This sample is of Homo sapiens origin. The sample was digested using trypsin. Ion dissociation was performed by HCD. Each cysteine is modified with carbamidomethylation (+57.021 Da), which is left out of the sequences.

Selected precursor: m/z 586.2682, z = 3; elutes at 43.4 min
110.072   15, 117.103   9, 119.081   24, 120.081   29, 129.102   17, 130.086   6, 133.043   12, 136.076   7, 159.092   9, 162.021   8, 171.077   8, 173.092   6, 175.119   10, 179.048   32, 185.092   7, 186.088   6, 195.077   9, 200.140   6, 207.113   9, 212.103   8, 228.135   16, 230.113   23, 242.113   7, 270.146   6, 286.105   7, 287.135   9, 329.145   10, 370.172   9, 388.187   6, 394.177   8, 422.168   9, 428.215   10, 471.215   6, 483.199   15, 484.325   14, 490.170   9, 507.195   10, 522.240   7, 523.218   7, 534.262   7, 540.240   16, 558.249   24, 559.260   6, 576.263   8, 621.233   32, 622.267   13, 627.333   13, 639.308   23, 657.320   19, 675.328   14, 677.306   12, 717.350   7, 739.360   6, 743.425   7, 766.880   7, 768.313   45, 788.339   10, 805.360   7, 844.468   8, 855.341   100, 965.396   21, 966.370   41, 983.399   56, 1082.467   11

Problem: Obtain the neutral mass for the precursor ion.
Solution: 1755.783 Da [(m/z − 1.00728) × 3].

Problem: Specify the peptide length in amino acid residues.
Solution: 16 residues.

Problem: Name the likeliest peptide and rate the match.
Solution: TQGTTSVVQSFNRGDC
Match probability: 99%
Alternatives: none close

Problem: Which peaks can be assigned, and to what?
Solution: {"120.08": "immonium F", "133.04": "immonium C(cam)", "179.05": "y1", "186.09": "QG internal", "200.14": "VQ-CO internal", "212.10": "b2-H2O", "228.14": "VQ internal", "230.11": "b2", "287.14": "b3", "370.17": "b4-H2O", "388.19": "b4", "471.22": "b5-H2O", "483.20": "y8-H2O^2+", "490.17": "y4-NH3", "507.20": "y4", "558.25": "b6-H2O", "576.26": "b6", "621.23": "y5", "657.32": "b7-H2O", "675.33": "b7", "768.31": "y6", "855.34": "y7", "965.40": "y8-H2O", "966.37": "y8-NH3", "983.40": "y8", "1082.47": "y9"}

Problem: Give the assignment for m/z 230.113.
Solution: Ion b2 is the peak at m/z 230.113: the first 2 residues (TQ), charge 1+.

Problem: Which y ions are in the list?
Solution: y1, y4, y5, y6, y7, y8 and y9.